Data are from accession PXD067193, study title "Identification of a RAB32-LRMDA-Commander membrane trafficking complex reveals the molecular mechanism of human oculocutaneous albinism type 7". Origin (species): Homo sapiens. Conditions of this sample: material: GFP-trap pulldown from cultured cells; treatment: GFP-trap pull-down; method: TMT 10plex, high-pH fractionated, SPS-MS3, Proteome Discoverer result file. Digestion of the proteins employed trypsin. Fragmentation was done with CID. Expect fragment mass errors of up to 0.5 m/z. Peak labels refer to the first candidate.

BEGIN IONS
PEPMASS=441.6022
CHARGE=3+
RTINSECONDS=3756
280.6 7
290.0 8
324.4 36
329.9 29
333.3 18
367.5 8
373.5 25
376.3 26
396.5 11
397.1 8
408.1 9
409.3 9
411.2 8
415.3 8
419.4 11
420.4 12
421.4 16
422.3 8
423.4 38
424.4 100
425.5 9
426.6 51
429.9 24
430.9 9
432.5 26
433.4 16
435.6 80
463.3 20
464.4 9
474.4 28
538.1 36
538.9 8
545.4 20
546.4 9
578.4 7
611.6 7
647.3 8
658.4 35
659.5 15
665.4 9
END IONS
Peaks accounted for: y1 +K[+229.1629] 376.3; y2 +S 463.3; y3 +D 578.4; y3++ 290.0; y4 +S 665.4; y4++ 333.3; b3 +[+229.1629]-TTL 545.4; b4 +I 658.4; b4++ 329.9; b5++ +S 373.5; b7++ +DS 474.4; y4-H2O 647.3; prec-H2O+++ 435.6; b3 M+1 546.4; b4 M+1 659.5
First choice: [+229.1629]-TTLISDSK[+229.1629] 99%
Mods: a TMT 6/10/11-plex tag on the N-terminus and a TMT 6/10/11-plex tag on K8
Chemical formula: C52[13C]8H105N11[15N]2O19
Matched intensity: 41%
Backbone bonds with an ion: 5 of 7
Order not fixed by the main ion series: T1-L3